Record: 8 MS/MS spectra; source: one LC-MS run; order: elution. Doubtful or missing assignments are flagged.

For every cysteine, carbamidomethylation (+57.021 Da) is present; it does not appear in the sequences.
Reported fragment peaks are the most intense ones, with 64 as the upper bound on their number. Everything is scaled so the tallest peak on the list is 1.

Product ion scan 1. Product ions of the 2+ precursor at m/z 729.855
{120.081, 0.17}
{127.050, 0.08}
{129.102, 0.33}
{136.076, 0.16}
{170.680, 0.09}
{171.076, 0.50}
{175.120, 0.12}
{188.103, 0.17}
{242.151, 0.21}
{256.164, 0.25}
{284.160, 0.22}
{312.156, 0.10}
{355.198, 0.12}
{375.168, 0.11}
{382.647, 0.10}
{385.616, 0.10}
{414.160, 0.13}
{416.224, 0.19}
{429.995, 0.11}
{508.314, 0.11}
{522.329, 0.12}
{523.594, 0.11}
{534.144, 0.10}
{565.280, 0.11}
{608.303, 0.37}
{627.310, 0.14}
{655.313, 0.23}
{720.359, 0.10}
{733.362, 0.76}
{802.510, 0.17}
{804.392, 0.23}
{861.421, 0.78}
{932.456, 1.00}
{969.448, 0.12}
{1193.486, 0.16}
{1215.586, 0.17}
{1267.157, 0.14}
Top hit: no reliable match

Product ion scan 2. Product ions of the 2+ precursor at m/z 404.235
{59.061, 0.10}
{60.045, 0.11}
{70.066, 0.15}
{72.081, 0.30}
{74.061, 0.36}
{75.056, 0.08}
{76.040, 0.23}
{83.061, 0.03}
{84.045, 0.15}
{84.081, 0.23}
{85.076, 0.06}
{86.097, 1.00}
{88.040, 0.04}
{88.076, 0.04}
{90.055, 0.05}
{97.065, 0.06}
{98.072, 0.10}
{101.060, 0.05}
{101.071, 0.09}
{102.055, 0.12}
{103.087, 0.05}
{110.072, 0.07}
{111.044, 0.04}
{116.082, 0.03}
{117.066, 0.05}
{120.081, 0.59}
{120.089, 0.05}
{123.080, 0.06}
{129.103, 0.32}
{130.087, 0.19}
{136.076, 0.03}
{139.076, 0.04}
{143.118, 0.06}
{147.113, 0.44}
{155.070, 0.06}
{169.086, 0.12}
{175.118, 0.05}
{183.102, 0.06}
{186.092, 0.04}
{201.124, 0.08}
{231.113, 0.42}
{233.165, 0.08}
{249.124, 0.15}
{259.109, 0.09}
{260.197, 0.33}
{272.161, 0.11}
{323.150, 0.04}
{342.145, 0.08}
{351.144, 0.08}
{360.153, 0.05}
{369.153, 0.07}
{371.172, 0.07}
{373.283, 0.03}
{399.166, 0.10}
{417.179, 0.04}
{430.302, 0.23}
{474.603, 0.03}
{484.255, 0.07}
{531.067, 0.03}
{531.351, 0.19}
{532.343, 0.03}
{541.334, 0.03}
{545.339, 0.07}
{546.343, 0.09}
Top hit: EFTGILK 0.90
Identified fragments: 147.113: y1, 260.197: y2, 373.283: y3, 430.302: y4, 531.351: y5, 129.103: y1-H2O, 130.087: y1-NH3, 259.109: b2-H2O, 360.153: b3-H2O, 417.179: b4-H2O, 102.055: a1, 249.124: a2, 272.161: internal TGI, 74.061: Imm-T, 84.045: Imm-E-H2O, 84.081: Imm-K-NH3, 86.097: Imm-L/I, 120.081: Imm-F

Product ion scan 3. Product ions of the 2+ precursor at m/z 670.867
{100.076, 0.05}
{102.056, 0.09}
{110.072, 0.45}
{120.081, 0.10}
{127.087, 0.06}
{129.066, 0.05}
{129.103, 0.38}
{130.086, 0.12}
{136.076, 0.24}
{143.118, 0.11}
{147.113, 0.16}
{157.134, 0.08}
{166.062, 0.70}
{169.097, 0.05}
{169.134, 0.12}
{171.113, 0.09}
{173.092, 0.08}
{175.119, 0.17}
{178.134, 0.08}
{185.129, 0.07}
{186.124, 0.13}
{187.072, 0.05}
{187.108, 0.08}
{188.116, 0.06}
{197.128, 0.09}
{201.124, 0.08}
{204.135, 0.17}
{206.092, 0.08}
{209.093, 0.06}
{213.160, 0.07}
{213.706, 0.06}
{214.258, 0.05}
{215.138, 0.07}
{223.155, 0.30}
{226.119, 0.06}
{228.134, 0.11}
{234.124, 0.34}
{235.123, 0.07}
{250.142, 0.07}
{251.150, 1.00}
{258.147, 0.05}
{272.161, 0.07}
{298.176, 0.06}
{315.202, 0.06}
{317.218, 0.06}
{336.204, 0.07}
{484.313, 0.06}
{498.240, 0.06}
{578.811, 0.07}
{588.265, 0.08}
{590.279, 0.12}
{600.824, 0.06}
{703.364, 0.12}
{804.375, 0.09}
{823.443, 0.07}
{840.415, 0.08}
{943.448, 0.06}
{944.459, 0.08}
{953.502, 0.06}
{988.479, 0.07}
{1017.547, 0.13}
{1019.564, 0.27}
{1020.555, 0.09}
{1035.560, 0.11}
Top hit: none found

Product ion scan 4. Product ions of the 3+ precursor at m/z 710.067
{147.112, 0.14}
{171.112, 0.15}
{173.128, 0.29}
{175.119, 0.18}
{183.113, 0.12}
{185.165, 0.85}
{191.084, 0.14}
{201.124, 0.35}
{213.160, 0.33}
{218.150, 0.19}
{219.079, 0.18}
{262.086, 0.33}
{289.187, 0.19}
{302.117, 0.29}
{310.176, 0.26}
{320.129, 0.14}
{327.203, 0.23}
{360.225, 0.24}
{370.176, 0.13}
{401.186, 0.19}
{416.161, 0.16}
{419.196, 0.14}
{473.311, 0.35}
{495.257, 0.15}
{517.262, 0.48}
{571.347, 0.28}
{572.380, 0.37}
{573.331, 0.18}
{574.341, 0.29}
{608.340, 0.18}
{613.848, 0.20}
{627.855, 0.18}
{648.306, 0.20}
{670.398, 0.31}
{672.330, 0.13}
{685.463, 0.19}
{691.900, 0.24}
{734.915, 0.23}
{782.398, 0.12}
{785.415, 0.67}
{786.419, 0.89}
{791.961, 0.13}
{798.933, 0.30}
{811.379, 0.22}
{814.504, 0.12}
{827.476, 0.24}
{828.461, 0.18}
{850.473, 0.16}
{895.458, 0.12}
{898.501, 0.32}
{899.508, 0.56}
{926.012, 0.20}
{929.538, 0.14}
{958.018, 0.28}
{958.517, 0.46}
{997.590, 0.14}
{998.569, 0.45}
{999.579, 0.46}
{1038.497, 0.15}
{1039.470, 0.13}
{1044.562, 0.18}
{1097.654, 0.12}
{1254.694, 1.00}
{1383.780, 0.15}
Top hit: none found

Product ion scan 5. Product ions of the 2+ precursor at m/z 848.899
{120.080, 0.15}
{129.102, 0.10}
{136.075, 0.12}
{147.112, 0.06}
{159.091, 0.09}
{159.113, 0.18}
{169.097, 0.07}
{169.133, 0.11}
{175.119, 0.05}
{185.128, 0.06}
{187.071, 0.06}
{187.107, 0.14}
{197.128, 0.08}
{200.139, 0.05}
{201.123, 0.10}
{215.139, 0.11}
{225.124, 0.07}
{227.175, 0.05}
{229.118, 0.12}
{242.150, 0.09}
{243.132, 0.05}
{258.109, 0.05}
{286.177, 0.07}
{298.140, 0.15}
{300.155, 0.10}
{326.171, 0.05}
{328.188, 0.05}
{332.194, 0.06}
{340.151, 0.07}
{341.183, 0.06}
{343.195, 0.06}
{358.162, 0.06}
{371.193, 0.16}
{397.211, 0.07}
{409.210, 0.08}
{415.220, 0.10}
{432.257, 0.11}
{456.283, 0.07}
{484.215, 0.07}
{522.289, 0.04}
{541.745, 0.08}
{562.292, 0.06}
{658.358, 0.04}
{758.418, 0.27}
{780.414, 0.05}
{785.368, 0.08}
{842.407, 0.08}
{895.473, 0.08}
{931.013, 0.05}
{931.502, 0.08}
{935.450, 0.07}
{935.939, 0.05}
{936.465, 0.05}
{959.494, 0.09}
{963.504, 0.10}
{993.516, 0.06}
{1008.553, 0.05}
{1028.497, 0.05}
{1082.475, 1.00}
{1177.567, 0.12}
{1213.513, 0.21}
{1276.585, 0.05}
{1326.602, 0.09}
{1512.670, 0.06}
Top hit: none found

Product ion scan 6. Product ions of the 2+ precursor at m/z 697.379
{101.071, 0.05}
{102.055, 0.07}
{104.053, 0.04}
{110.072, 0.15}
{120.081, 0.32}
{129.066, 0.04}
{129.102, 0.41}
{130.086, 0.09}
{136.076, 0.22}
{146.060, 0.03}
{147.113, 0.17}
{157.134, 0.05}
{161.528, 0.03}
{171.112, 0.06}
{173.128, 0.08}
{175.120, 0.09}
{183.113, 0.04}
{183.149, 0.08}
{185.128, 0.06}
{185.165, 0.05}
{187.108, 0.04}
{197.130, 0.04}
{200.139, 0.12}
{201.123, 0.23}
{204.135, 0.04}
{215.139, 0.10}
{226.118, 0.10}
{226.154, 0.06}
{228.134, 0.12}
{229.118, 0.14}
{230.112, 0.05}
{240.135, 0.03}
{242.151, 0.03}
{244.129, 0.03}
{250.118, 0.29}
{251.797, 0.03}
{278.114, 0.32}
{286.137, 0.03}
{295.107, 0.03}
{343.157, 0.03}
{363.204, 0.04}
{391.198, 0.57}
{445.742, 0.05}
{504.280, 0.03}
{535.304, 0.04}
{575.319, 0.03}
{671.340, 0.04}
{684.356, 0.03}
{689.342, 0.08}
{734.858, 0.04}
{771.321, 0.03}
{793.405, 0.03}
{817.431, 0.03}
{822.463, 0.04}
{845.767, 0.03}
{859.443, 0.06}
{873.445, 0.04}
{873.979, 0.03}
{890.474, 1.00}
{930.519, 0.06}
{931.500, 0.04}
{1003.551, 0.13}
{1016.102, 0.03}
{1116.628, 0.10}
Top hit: GYGILEAIISMAR 0.40 / NYLIPGITEAFR 0.25 / something else 0.35
Another sequence also explains some of the peaks.
Identified fragments (best match): 175.120: y1, 890.474: y8, 445.742: y8²⁺, 1003.551: y9, 1116.628: y10, 278.114: b3, 391.198: b4, 504.280: b5, 817.431: b8, 930.519: b9, 873.445: y8-NH3, 250.118: a3, 363.204: a4, 157.134: internal AI-CO, 171.112: internal GI, 173.128: internal IS-CO, 183.113: internal IS-H2O, 185.128: internal AI, 201.123: internal IS, 102.055: Imm-E, 104.053: Imm-M, 136.076: Imm-Y

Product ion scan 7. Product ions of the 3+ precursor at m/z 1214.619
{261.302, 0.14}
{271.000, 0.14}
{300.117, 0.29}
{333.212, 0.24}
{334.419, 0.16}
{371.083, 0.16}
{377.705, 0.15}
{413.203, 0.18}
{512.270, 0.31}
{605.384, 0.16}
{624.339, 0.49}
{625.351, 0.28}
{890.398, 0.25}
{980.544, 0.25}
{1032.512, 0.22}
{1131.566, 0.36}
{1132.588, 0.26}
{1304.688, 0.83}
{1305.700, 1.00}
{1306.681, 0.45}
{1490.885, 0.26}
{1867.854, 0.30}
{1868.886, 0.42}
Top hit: unidentified

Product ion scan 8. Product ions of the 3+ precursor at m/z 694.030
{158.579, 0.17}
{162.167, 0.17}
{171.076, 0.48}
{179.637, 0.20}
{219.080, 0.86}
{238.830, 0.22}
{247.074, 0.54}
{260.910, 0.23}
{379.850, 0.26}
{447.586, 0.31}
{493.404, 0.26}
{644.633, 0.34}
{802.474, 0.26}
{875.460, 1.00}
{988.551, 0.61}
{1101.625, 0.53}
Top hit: DMASFLSNLLLGTEGDIKR 0.60 / something else 0.40
Identified fragments: 875.460: y8, 988.551: y9, 1101.625: y10, 247.074: b2, 219.080: a2

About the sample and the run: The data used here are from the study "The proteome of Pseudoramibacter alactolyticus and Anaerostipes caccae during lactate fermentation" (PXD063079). Species in the dataset: Anaerostipes caccae and Pseudoramibacter alactolyticus. The proteins underwent trypsin digestion. Setup: Q Exactive, HCD.